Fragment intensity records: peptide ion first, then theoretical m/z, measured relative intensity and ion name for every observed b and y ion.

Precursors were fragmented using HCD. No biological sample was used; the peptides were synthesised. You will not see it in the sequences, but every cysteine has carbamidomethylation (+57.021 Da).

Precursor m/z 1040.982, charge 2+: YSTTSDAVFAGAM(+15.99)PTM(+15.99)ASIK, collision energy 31
147.113 11 y1
251.103 16 b2
260.197 9 y2
347.229 16 y3
352.150 4 b3
418.266 17 y4
453.198 5 b4
565.301 12 y5
655.257 16 b6
666.349 6 y6
726.294 16 b7
763.402 100 y7
825.362 15 b8
972.431 5 b9
1038.496 67 y10
1043.468 4 b10
1109.533 57 y11
1256.601 88 y12
1355.670 26 y13
1426.707 10 y14
1541.734 6 y15
1628.766 6 y16

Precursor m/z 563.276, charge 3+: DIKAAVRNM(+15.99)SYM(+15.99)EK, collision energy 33
147.113 20 y1
229.118 10 b2
276.155 10 y2
357.213 1 b3
423.191 5 y3
428.250 7 b4
499.287 2 b5
545.736 4 y8++
551.787 2 b10++
586.254 2 y4
595.271 7 y9++
630.789 32 y10++
633.319 2 b11++
666.308 100 y11++
673.286 2 y5
730.355 48 y12++

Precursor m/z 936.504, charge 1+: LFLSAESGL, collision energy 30
132.102 5 y1
189.123 12 y2
261.160 100 b2
276.155 28 y3
374.244 19 b3
405.198 12 y4
461.276 18 b4
476.235 5 y5
532.313 14 b5
563.267 13 y6
661.356 12 b6
676.351 14 y7
748.388 4 b7
805.409 6 b8

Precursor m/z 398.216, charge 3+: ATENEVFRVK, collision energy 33
147.113 17 y1
173.092 14 b2
246.181 7 y2
275.179 4 y4++
324.713 5 y5++
389.235 3 y6++
402.282 23 y3
416.178 1 b4
446.256 9 y7++
510.777 5 y8++
545.220 1 b5
549.351 100 y4
561.301 4 y9++
648.419 66 y5
777.462 33 y6
891.505 36 y7
1020.547 3 y8

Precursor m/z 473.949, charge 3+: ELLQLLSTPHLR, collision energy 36
175.119 22 y1
213.135 10 y3++
243.134 19 b2
261.661 32 y4++
288.203 13 y2
312.185 5 y5++
355.701 5 y6++
412.243 4 y7++
425.262 16 y3
468.785 1 y8++
484.277 1 b4
522.315 88 y4
623.362 24 y5
710.394 100 y6
823.478 49 y7
936.562 26 y8

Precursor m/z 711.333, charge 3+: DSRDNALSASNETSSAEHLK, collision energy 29
147.113 34 y1
260.197 19 y2
330.141 12 b6++
386.203 6 y7++
386.683 9 b7++
397.256 25 y3
430.199 28 b8++
436.727 12 y8++
465.717 9 b9++
509.233 6 b10++
526.298 16 y4
558.270 9 y10++
566.255 6 b11++
588.237 9 b5
597.336 19 y5
601.786 9 y11++
630.776 34 b12++
637.305 6 y12++
659.274 81 b6
684.367 44 y6
771.400 97 y7
772.358 88 b7
859.390 47 b8
872.447 100 y8
930.428 53 b9
936.901 6 b18++
1001.490 34 y9
1017.460 22 b10
1115.533 22 y10
1131.503 19 b11
1202.565 22 y11
1260.545 6 b12
1360.634 6 y13

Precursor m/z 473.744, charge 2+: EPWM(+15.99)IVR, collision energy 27
175.119 83 y1
227.103 1 b2
267.657 1 y4++
274.187 89 y2
360.697 85 y5++
387.271 100 y3
409.223 44 y6++
534.307 78 y4
720.386 78 y5

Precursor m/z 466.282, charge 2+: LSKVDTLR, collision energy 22
175.119 6 y1
201.123 11 b2
329.218 12 b3
366.224 100 y6++
389.251 15 y3
409.740 80 y7++
428.287 17 b4
504.278 36 y4
543.314 9 b5
603.346 60 y5
731.441 20 y6
757.445 2 b7
818.473 12 y7

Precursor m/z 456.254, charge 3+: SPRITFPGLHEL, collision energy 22
132.102 4 y1
278.166 6 b5++
333.184 100 y6++
351.700 6 b6++
398.203 3 y3
400.227 2 b7++
406.719 3 y7++
454.277 2 b4
511.287 3 y4
555.325 34 b5
568.309 15 y5
591.835 1 y10++
665.362 71 y6
702.393 52 b6
812.430 2 y7

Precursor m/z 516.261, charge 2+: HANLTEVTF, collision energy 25
166.086 66 y1
209.103 3 b2
267.134 85 y2
323.146 2 b3
333.664 2 b6++
366.202 2 y3
383.198 9 b7++
433.722 53 b8++
436.230 6 b4
537.278 10 b5
666.321 75 b6
765.389 100 b7
866.437 40 b8

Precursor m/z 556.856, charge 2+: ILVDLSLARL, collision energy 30
132.102 5 y1
227.175 79 b2
288.203 3 y2
326.244 5 b3
359.240 7 y3
441.271 9 b4
443.771 2 y8++
472.324 9 y4
491.308 1 b9++
554.355 1 b5
559.356 37 y5
672.440 32 y6
787.467 61 y7
886.536 100 y8
999.620 16 y9